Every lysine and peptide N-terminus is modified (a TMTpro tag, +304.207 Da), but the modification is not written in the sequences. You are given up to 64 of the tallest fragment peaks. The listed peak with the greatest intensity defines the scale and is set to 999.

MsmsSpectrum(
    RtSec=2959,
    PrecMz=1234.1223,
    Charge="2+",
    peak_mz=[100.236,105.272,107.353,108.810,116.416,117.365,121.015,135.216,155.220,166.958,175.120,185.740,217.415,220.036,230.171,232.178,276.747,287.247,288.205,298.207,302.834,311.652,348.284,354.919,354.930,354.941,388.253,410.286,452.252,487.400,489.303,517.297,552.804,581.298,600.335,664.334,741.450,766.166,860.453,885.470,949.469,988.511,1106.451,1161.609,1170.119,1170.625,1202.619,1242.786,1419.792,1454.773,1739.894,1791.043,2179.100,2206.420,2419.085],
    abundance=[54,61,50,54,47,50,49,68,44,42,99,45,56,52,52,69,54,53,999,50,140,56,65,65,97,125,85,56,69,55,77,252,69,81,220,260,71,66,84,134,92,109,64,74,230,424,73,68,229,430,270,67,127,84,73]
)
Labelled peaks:
mz,ion
175.120,y1
288.205,y2
452.252,b1
517.297,b2-CH4SO
581.298,b2
664.334,b3-CH4SO
860.453,y7
949.469,b6-CH4SO
988.511,y8
1454.773,y12
1739.894,y15
Top hit: M[Oxidation]EM[Oxidation]PSTPQQLQNLTEDIR - 90%
Calculated mass: 2466.2055 Da
Matched intensity: 42%
Bond coverage: 8 of 17
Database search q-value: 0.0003
Protein: Laminin subunit beta-1 (Lamb1, P02469)
Protein's organism: Mus musculus
Neutral mass: 2466.230 Da
Order not shown by the fragments: P4-T6, P7-L10, N12-D16

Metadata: Sample species: Mus musculus. The sample: run type: fraction series; material: white adipose tissue; fraction: basic pH reverse phase fraction 19. The peptides come from proteins digested with trypsin. Spectra were recorded on Q Exactive HF using HCD fragmentation.